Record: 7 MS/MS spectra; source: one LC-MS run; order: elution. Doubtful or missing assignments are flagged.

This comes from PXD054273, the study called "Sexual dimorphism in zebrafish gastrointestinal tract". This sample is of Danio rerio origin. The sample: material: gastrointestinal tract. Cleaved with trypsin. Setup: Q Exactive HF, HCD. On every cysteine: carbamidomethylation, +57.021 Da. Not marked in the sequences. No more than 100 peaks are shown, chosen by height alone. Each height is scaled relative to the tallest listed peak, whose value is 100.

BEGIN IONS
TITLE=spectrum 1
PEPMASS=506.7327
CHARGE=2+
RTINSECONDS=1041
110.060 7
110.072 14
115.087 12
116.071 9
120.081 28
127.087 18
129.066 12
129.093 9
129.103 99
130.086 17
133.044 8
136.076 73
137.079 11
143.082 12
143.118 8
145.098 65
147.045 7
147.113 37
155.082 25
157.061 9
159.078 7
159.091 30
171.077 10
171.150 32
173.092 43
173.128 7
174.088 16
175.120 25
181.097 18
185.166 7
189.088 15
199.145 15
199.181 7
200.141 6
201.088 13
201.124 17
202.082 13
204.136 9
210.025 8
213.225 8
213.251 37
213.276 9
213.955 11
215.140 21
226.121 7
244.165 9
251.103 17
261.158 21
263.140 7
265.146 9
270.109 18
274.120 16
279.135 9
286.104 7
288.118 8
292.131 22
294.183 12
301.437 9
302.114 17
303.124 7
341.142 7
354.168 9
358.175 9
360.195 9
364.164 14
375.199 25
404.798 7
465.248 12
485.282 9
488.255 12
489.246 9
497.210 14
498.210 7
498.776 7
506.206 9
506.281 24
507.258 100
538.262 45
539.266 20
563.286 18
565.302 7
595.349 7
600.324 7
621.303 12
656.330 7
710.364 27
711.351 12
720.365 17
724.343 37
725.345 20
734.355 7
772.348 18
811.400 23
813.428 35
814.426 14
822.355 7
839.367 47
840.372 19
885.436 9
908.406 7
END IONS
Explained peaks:
y1 +K	147.11
y2 +N	261.16
y3 +N	375.20
y4 +Y	538.26
y5 +W	724.34
y6 +D	839.37
b2 +AT	173.09
b3 +D	288.12
y1-H2O	129.10
y1-NH3	130.09
y3-NH3	358.18
b2-H2O	155.08
b3-H2O	270.11
a2	145.10
imm Y	136.08
imm W	159.09
imm Y+i	137.08
y4+i	539.27
y5+i	725.35
y6+i	840.37
Sequence: ATDWYNNK via the M+1 peak
Estimated confidence: firm
Also possible: -
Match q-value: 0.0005
From protein: Thiol S-methyltransferase TMT1A (tmt1a.2, A0A8M9Q726)
Order taken from the database: A1-T2

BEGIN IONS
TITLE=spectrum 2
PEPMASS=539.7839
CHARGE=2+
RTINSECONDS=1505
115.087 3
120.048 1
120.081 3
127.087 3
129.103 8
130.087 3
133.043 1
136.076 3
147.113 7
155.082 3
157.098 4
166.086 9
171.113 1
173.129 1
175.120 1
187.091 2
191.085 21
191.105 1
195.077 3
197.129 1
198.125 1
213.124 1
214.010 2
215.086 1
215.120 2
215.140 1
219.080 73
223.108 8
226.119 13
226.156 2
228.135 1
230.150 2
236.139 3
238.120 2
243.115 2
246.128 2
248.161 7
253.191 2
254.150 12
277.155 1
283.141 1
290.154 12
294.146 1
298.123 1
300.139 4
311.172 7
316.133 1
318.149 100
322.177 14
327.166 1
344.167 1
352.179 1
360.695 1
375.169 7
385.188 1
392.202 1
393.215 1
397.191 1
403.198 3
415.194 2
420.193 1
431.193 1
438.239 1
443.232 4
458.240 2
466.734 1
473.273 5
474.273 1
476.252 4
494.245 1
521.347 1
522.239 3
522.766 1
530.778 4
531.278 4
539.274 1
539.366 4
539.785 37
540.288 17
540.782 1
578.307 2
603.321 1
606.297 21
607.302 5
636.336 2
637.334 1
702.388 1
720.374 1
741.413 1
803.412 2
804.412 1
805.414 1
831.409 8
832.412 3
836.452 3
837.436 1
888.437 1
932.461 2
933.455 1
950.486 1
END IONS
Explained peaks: no ion series assigned
Sequence: no reliable match

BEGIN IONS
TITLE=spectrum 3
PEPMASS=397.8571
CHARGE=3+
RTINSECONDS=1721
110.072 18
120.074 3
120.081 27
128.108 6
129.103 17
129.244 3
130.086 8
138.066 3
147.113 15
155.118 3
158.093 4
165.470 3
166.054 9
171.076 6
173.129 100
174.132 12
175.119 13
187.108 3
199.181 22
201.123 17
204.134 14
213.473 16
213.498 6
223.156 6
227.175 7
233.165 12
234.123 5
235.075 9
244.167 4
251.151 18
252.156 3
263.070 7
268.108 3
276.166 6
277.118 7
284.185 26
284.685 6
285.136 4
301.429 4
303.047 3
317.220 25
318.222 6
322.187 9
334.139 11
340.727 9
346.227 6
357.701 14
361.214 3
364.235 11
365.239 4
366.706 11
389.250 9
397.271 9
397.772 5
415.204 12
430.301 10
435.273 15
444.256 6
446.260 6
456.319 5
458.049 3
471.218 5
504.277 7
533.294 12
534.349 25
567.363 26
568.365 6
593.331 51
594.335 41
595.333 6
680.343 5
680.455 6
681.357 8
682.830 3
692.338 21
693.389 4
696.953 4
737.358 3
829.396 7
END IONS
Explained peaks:
y1 +R	175.12
y2 +T	276.17
y3 +L	389.25
y4 +D	504.28
y6 +GM	692.34
y7 +H	829.40
y7^2	415.20
y1-NH3	158.09
imm H	110.07
imm F	120.08
Sequence: TNFHGMDLTR
Estimated confidence: good
Also possible: -
Error: -0.6 ppm
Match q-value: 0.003
From protein: Small ribosomal subunit protein eS1 (rps3a, Q6PBY1)
Termini: one end was not made by the enzyme
Order taken from the database: T1-F3, G5-M6

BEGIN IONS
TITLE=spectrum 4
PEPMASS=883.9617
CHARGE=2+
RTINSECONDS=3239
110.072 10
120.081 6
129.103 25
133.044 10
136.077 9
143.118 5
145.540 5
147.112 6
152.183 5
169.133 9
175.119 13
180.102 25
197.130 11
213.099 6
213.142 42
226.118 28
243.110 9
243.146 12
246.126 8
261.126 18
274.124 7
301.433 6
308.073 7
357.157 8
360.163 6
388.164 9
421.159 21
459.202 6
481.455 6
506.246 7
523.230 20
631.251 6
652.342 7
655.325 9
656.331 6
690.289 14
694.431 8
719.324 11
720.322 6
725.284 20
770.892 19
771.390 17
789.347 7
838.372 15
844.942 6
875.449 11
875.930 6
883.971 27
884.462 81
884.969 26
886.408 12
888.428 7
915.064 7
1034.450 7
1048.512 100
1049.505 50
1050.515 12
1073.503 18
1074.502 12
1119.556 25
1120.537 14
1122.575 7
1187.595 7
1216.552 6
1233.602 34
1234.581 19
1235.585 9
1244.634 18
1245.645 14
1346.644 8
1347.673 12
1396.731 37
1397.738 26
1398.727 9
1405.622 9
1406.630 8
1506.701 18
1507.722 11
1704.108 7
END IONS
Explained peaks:
y2 +HG	213.10
y7	690.29
y9 +VV	888.43
y11 +GQ	1073.50
y14 +PLL	1396.73
b3 +GAN	243.11
b7	694.43
precursor-NH3^2	875.45
precursor^2	883.97
imm H	110.07
imm F	120.08
y11+i	1074.50
y14+i	1397.74
Sequence: GANKPLLGQVVGTGDFHG
Estimated confidence: good
Also possible: -
Error: -1.3 ppm
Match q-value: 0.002
From protein: Uncharacterized protein isoform X1 (si:dkey-4e7.3, A0A8M2BES5)
Termini: one end was not made by the enzyme
Order taken from the database: G1-N3, P5-L7, G8-Q9, G12-F16, H17-G18

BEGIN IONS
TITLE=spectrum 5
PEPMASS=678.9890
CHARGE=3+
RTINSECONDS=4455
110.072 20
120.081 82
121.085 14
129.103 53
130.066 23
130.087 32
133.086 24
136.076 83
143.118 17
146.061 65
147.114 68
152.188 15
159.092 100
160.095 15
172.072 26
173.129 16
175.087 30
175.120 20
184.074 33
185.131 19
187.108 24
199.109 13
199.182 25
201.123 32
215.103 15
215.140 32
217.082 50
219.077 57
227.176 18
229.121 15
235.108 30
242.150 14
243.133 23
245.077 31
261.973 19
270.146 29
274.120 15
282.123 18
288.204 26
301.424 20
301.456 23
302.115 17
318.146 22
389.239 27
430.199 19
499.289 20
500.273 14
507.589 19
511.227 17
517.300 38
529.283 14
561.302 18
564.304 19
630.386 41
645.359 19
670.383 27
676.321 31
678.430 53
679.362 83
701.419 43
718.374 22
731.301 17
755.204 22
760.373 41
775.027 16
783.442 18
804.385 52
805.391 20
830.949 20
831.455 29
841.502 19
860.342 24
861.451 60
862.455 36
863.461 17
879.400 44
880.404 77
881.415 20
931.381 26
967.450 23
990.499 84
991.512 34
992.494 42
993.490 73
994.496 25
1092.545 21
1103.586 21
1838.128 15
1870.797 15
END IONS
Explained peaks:
y1 +K	147.11
y3 +LE	389.24
y4 +Q	517.30
y5 +L	630.39
y6 +A	701.42
y7 +C	861.45
y8 +E	990.50
y9 +L	1103.59
b2 +DE	245.08
b7	731.30
b8 +E	860.34
b9 +A	931.38
y1-H2O	129.10
y1-NH3	130.09
y2-NH3^2	130.07
y4-H2O	499.29
y4-NH3	500.27
b17-NH3	1870.80
a2	217.08
imm W	159.09
imm W+i	160.10
y7+i	862.46
y7+2i	863.46
Sequence: DEWGSGVEALECALQLEK via the M+1 peak
Estimated confidence: firm
Also possible: -
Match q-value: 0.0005
From protein: Ferritin (fth1a, Q9DDT0)
Order taken from the database: D1-E2, W3-V7, L16-E17

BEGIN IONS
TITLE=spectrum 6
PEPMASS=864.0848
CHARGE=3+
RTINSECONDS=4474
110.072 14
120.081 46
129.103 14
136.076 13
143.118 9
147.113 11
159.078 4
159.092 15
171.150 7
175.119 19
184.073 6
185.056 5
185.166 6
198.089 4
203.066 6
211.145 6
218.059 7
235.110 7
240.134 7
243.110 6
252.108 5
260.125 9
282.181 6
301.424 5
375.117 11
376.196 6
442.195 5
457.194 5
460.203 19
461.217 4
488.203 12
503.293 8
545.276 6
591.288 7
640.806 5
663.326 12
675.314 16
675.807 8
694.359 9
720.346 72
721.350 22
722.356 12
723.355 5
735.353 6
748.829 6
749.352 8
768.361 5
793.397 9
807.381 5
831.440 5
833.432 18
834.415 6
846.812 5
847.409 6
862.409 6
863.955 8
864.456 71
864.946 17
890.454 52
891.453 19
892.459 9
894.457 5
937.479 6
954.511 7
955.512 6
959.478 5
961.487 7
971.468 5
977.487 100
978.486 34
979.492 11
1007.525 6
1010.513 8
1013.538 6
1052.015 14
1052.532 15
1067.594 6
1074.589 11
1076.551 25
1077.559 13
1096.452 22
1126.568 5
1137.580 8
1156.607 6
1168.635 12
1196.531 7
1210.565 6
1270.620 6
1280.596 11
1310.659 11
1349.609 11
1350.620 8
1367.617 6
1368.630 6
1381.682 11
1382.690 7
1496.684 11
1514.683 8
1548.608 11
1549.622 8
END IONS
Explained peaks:
y1 +R	175.12
y4 +NTI	503.29
y5 +C	663.33
y6 +G	720.35
y7 +L	833.43
y8 +G	890.45
y9 +S	977.49
y10 +V	1076.55
y12 +SF	1310.66
y13 +A	1381.68
y17^2	894.46
y19^2 +WE	1052.02
b2 +N(deam)S	203.07
b4 +DG	375.12
b5 +I	488.20
b10	1096.45
b12 +IA	1280.60
b12^2	640.81
b13 +S	1367.62
b14 +F	1514.68
b15^2 +V	807.38
y9-H2O	959.48
b2-H2O	185.06
b13-H2O	1349.61
b13-H2O^2	675.31
b14-H2O	1496.68
a5	460.20
internal AS	159.08
internal GC	218.06
internal SF	235.11
imm H	110.07
imm F	120.08
imm W	159.09
y6+i	721.35
y6+2i	722.36
y6+3i	723.36
y8+i	891.45
y8+2i	892.46
y9+i	978.49
y9+2i	979.49
y10+i	1077.56
b13-H2O+i	1350.62
b13+i	1368.63
y13+i	1382.69
Sequence: N(deam)SDGIWEVHGIASFVSGLGCNTIR
Estimated confidence: firm
Also possible: -
Error: +1.7 ppm
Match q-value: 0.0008
From protein: Elastase 3 like isoform X1 (ela3l, A0A8M9QDY3)
Order taken from the database: N1-S2, D3-G4, W6-E7, V8-G10, N21-I23

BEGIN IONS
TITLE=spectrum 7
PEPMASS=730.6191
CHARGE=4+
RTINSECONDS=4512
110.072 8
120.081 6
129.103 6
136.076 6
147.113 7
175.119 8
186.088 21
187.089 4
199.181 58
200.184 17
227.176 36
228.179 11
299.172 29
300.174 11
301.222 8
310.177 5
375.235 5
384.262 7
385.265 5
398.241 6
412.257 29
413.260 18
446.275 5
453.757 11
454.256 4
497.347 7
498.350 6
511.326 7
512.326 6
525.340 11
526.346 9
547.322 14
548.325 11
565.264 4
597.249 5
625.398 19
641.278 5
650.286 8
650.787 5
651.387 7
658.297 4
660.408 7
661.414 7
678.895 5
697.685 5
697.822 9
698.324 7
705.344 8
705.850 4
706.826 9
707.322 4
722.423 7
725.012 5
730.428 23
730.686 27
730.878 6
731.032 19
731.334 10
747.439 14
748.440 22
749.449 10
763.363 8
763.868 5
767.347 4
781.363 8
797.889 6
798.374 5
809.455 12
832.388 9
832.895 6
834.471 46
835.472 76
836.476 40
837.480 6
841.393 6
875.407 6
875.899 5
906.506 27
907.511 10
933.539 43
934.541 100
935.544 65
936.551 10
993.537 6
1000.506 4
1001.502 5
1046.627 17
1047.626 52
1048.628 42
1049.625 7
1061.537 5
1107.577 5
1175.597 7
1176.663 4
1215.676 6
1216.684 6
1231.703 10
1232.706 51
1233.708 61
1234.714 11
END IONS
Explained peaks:
y1 +R	175.12
y5	651.39
y6 +A	722.42
y7 +S	809.46
y8 +P	906.51
y8^2	453.76
y9 +S	993.54
y10 +N	1107.58
b12^2	650.29
b13^2 +L	706.83
b14^2 +I	763.36
y3-NH3	384.26
y4-NH3	547.32
b12-H2O^2	641.28
b13-H2O^2	697.82
b15-H2O^2	797.89
b16-H2O^2	841.39
imm H	110.07
imm F	120.08
imm Y	136.08
y8^2+i	454.26
b12^2+i	650.79
b13-H2O^2+i	698.32
b13^2+i	707.32
b14^2+i	763.87
y8+i	907.51
Sequence: SSVSDVHSHFESLISSINSPSASYILR
Estimated confidence: good
Also possible: -
Error: +2.1 ppm
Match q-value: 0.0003
Termini: one end was not made by the enzyme
Order taken from the database: S1-S12, S15-I17, S23-L26